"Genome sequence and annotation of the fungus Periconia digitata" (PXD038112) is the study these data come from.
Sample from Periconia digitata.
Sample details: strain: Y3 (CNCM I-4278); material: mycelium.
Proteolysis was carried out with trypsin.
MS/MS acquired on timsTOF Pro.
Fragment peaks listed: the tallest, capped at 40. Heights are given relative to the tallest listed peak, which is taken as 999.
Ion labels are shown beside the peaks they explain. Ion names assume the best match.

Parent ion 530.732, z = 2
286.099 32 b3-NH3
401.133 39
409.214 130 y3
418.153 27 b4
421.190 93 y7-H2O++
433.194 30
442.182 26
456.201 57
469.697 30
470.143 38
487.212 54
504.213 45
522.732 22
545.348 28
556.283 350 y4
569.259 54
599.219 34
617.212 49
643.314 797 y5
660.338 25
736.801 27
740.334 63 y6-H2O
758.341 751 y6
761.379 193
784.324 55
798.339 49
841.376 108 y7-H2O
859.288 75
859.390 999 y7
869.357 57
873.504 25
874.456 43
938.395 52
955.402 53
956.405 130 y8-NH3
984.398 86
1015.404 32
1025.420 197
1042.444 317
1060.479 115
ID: SNTDSFFSR
Conf.: confident
Modifications: none
Chemical formula: C45H65N13O17
Calculated mass: 1059.4621 Da
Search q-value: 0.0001
Protein match: ABC transporter domain-containing protein (PDIGIT_LOCUS3732, A0A9W4U8C4)
Organism: Periconia digitata
Neutral mass: 1059.449 Da
Residues the ladder does not order: S1-N2, F7-R9